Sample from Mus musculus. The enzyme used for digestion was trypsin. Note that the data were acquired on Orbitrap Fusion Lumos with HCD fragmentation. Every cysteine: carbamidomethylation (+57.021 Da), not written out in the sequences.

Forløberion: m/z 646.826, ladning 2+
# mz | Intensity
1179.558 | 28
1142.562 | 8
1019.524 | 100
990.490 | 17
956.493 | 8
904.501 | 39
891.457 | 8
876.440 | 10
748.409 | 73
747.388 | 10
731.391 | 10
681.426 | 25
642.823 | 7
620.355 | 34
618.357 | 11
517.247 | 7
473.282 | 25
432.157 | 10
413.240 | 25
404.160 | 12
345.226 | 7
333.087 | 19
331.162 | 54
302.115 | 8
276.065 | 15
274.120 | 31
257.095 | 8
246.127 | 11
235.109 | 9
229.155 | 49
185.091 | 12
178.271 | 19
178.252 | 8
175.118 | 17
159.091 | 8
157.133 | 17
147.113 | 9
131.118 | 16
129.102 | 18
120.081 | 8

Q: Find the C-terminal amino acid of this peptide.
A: It is arginine (R).

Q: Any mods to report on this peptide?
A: The answer is no.

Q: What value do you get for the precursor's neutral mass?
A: First m/z − 1.00728, then × 2: 1291.637 Da.

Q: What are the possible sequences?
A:
1) ICDGVQFGAGIR, probability 99%

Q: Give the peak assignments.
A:
175.12	y1
345.23	y3
473.28	y5
620.36	y6
748.41	y7
904.50	y9
1019.52	y10
1179.56	y11
274.12	b2
731.39	y7-NH3
246.13	a2
276.07	internal CD
333.09	internal CDG
432.16	internal CDGV
120.08	F immonium

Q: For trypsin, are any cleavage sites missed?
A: It has none.

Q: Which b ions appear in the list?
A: b2.